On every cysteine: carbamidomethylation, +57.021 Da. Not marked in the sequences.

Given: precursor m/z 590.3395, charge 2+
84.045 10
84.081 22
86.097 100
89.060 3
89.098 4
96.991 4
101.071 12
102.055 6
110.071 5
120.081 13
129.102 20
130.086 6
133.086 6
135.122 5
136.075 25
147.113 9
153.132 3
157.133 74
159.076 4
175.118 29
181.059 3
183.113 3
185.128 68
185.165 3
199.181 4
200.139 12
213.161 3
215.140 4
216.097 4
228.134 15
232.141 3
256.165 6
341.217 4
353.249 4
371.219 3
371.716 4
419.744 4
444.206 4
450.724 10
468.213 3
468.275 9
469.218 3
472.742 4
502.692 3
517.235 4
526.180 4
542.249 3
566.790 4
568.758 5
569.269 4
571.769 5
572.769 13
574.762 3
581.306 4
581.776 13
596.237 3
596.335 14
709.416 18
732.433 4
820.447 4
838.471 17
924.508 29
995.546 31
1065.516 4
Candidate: ALASQLQDSLK[+6.0201] (very strong, 99%)
Elemental formula: C44[13C]6H88N14O18 | Theoretical neutral mass: 1178.6602 Da | Error: +3.6 ppm | Explained intensity: 55% | Protein: Vinculin (Vcl, Q64727) | Organism: Mus musculus | Order not fixed by the main ion series: A1-L2, S4-Q5, S9-L10
Peaks accounted for: y1 +K[+6.0201] 153.132 | y3 +SL 353.249 | y4 +D 468.275 | y5 +Q 596.335 | y6 +L 709.416 | y8 +SQ 924.508 | y9 +A 995.546 | b2 +AL 185.128 | b3 +A 256.165 | y1-H2O 135.122 | y7-NH3 820.447 | a2 157.133 | internal-AS 159.076 | internal-SQ 216.097 | internal-LQDS 444.206 | immonium Q-NH3 84.045 | immonium L/I 86.097 | immonium Q 101.071

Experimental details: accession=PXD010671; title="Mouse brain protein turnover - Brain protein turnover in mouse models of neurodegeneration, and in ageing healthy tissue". Taxon: Mus musculus. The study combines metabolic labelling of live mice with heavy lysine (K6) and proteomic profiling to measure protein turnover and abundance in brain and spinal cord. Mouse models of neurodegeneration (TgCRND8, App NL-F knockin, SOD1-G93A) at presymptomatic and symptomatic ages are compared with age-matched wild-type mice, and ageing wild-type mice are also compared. Conditions of this sample: medium: heavy lysine (13C6-lysine) diet. Proteins were digested with trypsin. The spectra come from Q Exactive, and fragmentation was by HCD.